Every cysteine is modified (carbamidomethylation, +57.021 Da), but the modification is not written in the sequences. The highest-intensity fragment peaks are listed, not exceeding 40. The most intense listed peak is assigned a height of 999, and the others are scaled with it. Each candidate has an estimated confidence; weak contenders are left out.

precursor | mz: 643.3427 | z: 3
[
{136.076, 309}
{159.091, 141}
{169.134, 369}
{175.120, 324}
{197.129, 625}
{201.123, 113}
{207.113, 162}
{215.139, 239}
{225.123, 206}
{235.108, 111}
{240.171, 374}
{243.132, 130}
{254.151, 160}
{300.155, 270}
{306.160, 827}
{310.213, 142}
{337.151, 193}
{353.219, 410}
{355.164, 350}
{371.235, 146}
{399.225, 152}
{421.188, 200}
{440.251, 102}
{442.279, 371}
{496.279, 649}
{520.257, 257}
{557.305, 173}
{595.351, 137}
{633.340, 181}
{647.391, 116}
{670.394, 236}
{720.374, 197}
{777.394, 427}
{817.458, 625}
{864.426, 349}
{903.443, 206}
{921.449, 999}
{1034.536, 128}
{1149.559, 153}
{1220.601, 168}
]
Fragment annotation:
| m/z | ion |
|---|---|
| 175.12 | y1 +R |
| 306.16 | y2 +M |
| 421.19 | y3 +D |
| 520.26 | y4 +V |
| 633.34 | y5 +L |
| 720.37 | y6 +S |
| 777.39 | y7 +G |
| 864.43 | y8 +S |
| 921.45 | y9 +G |
| 1034.54 | y10 +L |
| 1149.56 | y11 +D |
| 1220.60 | y12 +A |
| 243.13 | b2 +EL |
| 300.16 | b3 +G |
| 399.23 | b4 +V |
| 496.28 | b5 +P |
| 595.35 | b6 +V |
| 903.44 | y9-H2O |
| 225.12 | b2-H2O |
| 215.14 | a2 |
| 371.24 | a4 |
| 169.13 | internal-VP-CO |
| 197.13 | internal-VP |
| 201.12 | internal-SL |
| 254.15 | internal-GVP |
| 310.21 | internal-PVI |
| 353.22 | internal-GVPV |
Assignment: ELGVPVIADLGSGSLVDMR
Confidence in the match: very high
Next best: nothing close
PTMs: none
Calculated monoisotopic mass: 1927.0085 Da
Mass error: -1.1 ppm
Protein match: L-seryl-tRNA(Sec) selenium transferase (selA, A0A7H8UCV8)
Observed mass: 1927.006 Da
Order not fixed by the main ion series: E1-L2

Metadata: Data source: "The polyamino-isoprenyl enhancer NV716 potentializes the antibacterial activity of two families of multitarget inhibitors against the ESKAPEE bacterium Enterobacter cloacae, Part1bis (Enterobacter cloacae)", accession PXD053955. The specimen is from Enterobacter cloacae. Protease used: trypsin. Data were collected on Q Exactive Plus. Fragments with a clear isotope pattern were recalculated as singly charged ions.